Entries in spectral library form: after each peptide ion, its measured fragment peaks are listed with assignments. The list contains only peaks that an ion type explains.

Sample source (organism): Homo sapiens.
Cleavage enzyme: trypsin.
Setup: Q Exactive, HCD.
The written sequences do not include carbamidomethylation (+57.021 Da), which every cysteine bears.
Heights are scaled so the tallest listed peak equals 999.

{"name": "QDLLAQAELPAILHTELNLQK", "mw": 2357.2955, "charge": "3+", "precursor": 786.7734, "mz": [101.071, 110.072, 129.102, 147.113, 199.180, 200.103, 201.087, 201.124, 227.175, 228.134, 229.119, 242.150, 244.092, 258.144, 275.171, 329.145, 329.181, 339.166, 340.150, 357.176, 400.181, 452.250, 453.235, 470.261, 524.272, 688.899, 689.403, 745.440, 780.772, 809.959, 845.481, 900.999, 909.511, 945.029, 965.508, 982.528, 1001.573, 1095.623, 1115.632, 1376.790], "ab": [239, 95, 211, 96, 153, 274, 167, 180, 96, 196, 147, 210, 809, 89, 97, 166, 217, 176, 189, 999, 179, 166, 408, 242, 257, 568, 733, 441, 377, 310, 877, 437, 494, 869, 92, 496, 475, 311, 181, 857], "ion": ["a1", "immonium H", "y1-H2O", "y1", "int(LL-CO)", "int(AQ)", "int(AE)", "int(DL-CO)", "int(LL)", "int(LN)", "int(DL)", "int(LQ)", "b2", "y2-NH3", "y2", "int(QAE)", "a3", "b3-H2O", "b3-NH3", "b3", "int(AQAE)", "b4-H2O", "b4-NH3", "b4", "b5-NH3", "y12²⁺", "y12²⁺ iso1", "y13²⁺", "precursor-H2O³⁺", "y14²⁺", "y7", "y16-NH3²⁺", "y16²⁺", "y17²⁺", "b9-NH3", "b9", "y18²⁺", "y9", "y20²⁺", "b13"]}
Assignment confidence: firm, 99%

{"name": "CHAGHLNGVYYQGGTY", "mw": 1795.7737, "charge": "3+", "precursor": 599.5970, "mz": [101.071, 110.071, 131.081, 133.043, 136.076, 159.076, 182.081, 186.087, 216.097, 265.118, 283.129, 292.128, 298.096, 299.137, 322.139, 327.131, 379.160, 424.183, 473.718, 507.216, 555.251, 563.212, 636.779, 676.297, 946.431, 1109.486], "ab": [136, 140, 48, 97, 999, 52, 518, 39, 79, 120, 152, 89, 123, 83, 148, 54, 148, 164, 204, 42, 246, 88, 79, 40, 139, 92], "ion": ["immonium Q", "immonium H", "int(GT-CO)", "a1", "immonium Y", "int(GT)", "y1", "int(QG)", "int(GGT)", "y2-H2O", "y2", "int(YQ)", "b2", "int(YY-CO)", "y3-H2O", "int(YY)", "y4-H2O", "b8²⁺", "b9²⁺", "y5-H2O", "b10²⁺", "b5", "b11²⁺", "b6", "b9", "b10"]}
Assignment confidence: firm, 99%